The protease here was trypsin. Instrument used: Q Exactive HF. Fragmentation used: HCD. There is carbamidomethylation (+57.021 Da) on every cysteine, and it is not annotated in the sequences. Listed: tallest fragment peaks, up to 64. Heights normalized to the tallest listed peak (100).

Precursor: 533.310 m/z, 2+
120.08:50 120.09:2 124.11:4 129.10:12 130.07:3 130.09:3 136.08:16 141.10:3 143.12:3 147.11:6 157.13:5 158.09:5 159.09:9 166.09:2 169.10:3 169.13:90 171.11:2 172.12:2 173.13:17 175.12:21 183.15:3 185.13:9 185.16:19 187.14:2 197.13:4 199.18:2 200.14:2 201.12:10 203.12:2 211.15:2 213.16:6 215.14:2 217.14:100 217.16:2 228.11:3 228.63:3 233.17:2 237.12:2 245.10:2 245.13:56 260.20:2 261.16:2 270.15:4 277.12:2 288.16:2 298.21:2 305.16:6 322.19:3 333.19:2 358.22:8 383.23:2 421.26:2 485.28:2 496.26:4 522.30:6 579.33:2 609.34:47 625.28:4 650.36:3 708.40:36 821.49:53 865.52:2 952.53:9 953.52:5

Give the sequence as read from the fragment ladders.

The neutral mass calculated from the precursor m/z 533.310 and charge 2+ is 1064.605 Da.

y ladder (C-terminus first), start = water + proton (19.018):
y1 175.12: +156.10 = R
y2 322.19: +147.07 = F
y3 421.26: +99.07 = V
y4 522.30: +101.04 = T
y5 609.34: +87.04 = S
y6 708.40: +99.06 = V
y7 821.49: +113.09 = L/I
y8 952.53: +131.04 = M
How far from the last y ion to MH+? 113.08 = L/I

b ladder as read from the N-terminus, with a proton (1.007) as the base:
b2 245.13: +244.12 = a gap (could be F + P, or L/I + M, in either order)
b3 358.22: +113.09 = L/I

So the match is LMLVSTVFR, and its mass works out to 1064.605 Da. These steps cannot tell L from I.

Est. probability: 0.99
Fragment assignments:
immonium F	120.08
y1-NH3	158.09
internal TV-CO	173.13
y1	175.12
internal LV-CO	185.16
internal TV	201.12
internal LV	213.16
a2	217.14
b2	245.13
internal VST-H2O	270.15
internal VST	288.16
y2-NH3	305.16
y2	322.19
b3	358.22
y3	421.26
y4	522.30
y5	609.34
y6	708.40
y7	821.49
y8	952.53